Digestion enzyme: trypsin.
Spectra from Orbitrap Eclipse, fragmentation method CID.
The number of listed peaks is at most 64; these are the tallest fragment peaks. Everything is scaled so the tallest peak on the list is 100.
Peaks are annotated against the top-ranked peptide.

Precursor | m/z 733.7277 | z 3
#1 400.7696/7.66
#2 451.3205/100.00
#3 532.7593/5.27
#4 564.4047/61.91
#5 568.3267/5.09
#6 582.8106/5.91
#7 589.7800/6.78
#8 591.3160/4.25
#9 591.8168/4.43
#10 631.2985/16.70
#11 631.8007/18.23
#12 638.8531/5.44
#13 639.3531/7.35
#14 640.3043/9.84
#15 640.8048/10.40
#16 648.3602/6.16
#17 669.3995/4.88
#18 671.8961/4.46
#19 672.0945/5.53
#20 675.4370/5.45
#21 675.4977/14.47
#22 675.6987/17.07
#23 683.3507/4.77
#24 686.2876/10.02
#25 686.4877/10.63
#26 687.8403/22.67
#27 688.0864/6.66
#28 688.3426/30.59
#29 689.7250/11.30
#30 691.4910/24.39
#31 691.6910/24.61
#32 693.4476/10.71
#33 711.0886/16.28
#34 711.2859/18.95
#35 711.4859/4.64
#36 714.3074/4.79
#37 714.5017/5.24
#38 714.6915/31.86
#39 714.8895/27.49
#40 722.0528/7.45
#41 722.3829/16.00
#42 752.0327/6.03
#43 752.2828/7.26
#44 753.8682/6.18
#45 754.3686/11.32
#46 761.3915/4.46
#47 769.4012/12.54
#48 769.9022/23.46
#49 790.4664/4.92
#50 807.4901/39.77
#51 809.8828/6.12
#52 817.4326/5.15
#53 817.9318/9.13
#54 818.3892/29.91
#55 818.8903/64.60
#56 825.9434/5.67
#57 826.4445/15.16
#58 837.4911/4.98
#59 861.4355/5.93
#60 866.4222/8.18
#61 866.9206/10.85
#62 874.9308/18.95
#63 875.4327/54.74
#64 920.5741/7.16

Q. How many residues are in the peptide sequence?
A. 13 residues long.

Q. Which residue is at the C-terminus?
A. K = lysine.

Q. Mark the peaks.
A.
y1 +K(tmtpro) 451.3205
y2 +I 564.4047
y3 +E 693.4476
y4 +N 807.4901
y5 +L 920.5741
b3 +(tmtpro)-HNI 669.3995
b6^2 +S(ph)VE 532.7593
b7^2 +N 589.7800
b8^2 +T 640.3043
b10^2 +LN 753.8682
b11^2 +E 818.3892
b12^2 +I 874.9308
y3-H2O 675.4370
y4-NH3 790.4664
b5-H3PO4 837.4911
b8-H3PO4^2 591.3160
b8-H2O^2 631.2985
b9-H2O^2 687.8403
b11-H3PO4^2 769.4012
b11-NH3^2 809.8828
b12-H3PO4^2 825.9434
b12-NH3^2 866.4222
b8-H3PO4^2 iso1 591.8168
b8-H2O^2 iso1 631.8007
b8^2 iso1 640.8048
b9-H2O^2 iso1 688.3426
b12-NH3^2 iso1 866.9206

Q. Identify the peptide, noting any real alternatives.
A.
#1 (tmtpro)-HNIS(ph)VENTLNEIK(tmtpro) (almost certain)

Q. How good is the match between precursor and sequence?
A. The m/z should be 733.7271 in theory, so the error is +0.9 ppm.